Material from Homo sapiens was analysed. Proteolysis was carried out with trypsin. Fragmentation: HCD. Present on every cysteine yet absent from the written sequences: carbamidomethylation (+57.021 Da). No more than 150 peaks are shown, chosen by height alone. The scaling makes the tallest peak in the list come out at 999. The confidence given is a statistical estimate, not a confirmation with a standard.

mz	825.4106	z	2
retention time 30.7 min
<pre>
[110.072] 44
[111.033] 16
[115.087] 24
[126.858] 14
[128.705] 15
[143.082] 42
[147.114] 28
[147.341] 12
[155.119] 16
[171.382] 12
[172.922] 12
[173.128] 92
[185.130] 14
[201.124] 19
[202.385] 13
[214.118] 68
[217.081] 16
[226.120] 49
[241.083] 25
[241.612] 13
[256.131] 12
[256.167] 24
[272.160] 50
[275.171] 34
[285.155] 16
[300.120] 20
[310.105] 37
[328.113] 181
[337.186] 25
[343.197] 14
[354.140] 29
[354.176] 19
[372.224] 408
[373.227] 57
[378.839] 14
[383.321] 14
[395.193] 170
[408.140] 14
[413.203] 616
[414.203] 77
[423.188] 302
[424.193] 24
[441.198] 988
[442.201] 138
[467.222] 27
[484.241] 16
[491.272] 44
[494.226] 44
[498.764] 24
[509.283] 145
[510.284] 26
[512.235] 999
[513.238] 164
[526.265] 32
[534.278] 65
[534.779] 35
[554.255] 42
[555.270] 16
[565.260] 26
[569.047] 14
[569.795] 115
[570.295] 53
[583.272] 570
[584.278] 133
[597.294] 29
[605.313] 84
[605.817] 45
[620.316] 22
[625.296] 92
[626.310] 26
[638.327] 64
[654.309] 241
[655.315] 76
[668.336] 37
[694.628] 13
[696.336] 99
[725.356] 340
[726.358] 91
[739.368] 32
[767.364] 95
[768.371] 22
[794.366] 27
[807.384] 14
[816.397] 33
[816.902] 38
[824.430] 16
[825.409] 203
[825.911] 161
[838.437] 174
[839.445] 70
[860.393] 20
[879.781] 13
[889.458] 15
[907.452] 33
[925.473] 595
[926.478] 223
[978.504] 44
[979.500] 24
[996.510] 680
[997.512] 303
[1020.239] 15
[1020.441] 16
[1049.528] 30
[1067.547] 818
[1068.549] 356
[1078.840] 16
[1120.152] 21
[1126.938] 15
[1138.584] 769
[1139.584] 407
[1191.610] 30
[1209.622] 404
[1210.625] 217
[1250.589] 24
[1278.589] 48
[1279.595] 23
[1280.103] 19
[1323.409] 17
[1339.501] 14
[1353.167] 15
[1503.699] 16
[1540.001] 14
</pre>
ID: [Gln->pyro-Glu]-QESLAAAASISEHPQK - 99%
Elemental formula: C70H112N20O26 | Calculated monoisotopic mass: 1648.8057 Da | Error: +0.6 ppm | Backbone bonds with an ion: 13 of 15 | Measured neutral mass: 1648.807 Da
Peak annotations:
147.114,y1 +K
275.171,y2 +Q
372.224,y3 +P
509.283,y4 +H
638.327,y5 +E
838.437,y7 +IS
996.510,y9 +AS
498.764,y9++
1067.547,y10 +A
534.278,y10++
1138.584,y11 +A
569.795,y11++
1209.622,y12 +A
605.313,y12++
241.083,b2 +[Gln->pyro-Glu]-QE
328.113,b3 +S
441.198,b4 +L
512.235,b5 +A
583.272,b6 +A
654.309,b7 +A
925.473,b10 +ASI
1278.589,b13 +SEH
1503.699,b15 +PQ
491.272,y4-H2O
620.316,y5-H2O
978.504,y9-H2O
1049.528,y10-H2O
1191.610,y12-H2O
310.105,b3-H2O
423.188,b4-H2O
494.226,b5-H2O
565.260,b6-H2O
794.366,b9-H2O
907.452,b10-H2O
300.120,a3
413.203,a4
484.241,a5
626.310,a7
816.397,prec-H2O++
816.902,prec-NH3++
825.409,prec++
115.087,int AA-CO
143.082,int AA
173.128,int SL-CO
185.130,int LA
201.124,int SL
214.118,int AAA
217.081,int ES
226.120,int PQ
256.167,int LAA
272.160,int SLA
285.155,int AAAA
343.197,int SLAA
354.140,int SEH
467.222,int ISEH
110.072,imm. H
373.227,y3 isotope
414.203,a4 isotope
424.193,b4-H2O isotope
442.201,b4 isotope
510.284,y4 isotope
513.238,b5 isotope
534.779,y10++ isotope
570.295,y11++ isotope
584.278,b6 isotope
605.817,y12++ isotope
655.315,b7 isotope
825.911,prec++ isotope
839.445,y7 isotope
926.478,b10 isotope
979.500,y9-H2O isotope
997.512,y9 isotope
1068.549,y10 isotope
1139.584,y11 isotope
1210.625,y12 isotope
1279.595,b13 isotope